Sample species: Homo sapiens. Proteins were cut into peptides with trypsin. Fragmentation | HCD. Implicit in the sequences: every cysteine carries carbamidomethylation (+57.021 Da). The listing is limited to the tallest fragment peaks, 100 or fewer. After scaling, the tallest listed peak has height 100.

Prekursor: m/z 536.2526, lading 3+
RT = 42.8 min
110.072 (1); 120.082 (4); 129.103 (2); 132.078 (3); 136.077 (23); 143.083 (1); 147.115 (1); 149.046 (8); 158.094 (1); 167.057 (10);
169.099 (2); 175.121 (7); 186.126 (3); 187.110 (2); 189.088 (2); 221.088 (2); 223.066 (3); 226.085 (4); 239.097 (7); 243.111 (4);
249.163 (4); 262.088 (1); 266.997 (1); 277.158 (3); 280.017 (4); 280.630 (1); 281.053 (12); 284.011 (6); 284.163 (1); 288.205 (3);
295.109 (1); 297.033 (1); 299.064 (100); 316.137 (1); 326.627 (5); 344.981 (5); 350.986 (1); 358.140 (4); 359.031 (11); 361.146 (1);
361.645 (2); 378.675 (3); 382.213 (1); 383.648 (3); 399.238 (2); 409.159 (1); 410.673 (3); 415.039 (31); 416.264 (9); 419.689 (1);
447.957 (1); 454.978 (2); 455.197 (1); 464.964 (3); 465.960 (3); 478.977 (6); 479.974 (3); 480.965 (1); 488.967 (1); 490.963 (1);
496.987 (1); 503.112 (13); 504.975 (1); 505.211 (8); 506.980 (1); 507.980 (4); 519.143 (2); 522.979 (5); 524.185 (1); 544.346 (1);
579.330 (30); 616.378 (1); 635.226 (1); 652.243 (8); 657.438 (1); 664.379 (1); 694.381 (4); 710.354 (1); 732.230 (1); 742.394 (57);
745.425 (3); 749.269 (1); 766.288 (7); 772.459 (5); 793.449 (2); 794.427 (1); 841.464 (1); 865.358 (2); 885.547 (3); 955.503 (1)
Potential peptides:
  NQDFM(ox)NVYYQIR, probability 0.99
Mods: oxidation on M5
Chemical formula: C71H103N19O22S
Mass error: +7.1 ppm
Intensity explained: 36%
Bonds covered: 10 of 11
Species: Homo sapiens
Precursor neutral mass: 1605.736 Da
Residues whose order the peaks leave open: N1-Q2
Fragment ions:
175.121 y1
288.205 y2
416.264 y3
579.330 y4
742.394 y5
841.464 y6
955.503 y7
243.111 b2
358.140 b3
505.211 b4
652.243 b5
766.288 b6
865.358 b7
158.094 y1-NH3
399.238 y3-NH3
226.085 b2-NH3
635.226 b5-NH3
749.269 b6-NH3
409.159 int(FM(ox)N)
455.197 int(YYQ)
524.185 int(DFM(ox)N)
120.082 imm. F
136.077 imm. Y